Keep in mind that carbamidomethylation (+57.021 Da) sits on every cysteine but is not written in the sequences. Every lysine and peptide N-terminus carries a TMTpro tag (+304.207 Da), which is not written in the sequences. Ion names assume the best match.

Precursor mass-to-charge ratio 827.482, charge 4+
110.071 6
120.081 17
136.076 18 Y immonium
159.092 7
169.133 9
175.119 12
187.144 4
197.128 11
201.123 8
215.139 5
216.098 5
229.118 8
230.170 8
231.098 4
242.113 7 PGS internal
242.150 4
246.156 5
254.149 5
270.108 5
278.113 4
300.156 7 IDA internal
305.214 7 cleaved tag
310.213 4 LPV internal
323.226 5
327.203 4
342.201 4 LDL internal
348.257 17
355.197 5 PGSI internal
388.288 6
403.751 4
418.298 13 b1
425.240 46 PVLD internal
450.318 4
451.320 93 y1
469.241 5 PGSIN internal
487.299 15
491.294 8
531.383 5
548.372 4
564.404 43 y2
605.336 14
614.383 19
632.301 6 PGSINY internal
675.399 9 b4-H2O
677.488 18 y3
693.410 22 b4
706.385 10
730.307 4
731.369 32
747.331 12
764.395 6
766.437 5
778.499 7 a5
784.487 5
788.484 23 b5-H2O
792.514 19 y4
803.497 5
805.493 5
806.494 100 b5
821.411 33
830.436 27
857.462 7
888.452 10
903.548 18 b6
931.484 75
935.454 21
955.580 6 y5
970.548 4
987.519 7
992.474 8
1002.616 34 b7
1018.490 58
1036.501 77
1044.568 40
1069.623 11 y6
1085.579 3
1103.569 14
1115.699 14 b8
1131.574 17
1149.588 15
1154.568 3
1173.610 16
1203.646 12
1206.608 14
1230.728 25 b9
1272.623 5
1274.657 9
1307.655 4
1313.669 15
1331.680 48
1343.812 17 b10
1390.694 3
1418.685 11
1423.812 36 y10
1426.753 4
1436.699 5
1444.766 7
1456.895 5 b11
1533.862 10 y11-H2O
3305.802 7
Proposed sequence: ISTSLPVLDLIDAIQPGSINYDLLK [confident, 99%]
Modifications: only the fixed ones | Share of listed intensity explained: 41% | Bond coverage: 16 of 24 | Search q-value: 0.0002 | Stretches of unproven order: S2-S4, D12-Q15, P16-I19

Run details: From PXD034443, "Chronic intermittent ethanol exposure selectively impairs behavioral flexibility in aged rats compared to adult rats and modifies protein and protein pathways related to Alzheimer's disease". The sample was prepared from Rattus norvegicus. Sample details: material: hippocampus; time: young adult (8 weeks old at start); tmt mix: ethanol gavage and water gavage rats; fraction: 17. Protein cleavage by trypsin. Instrument for these spectra: Q Exactive HF.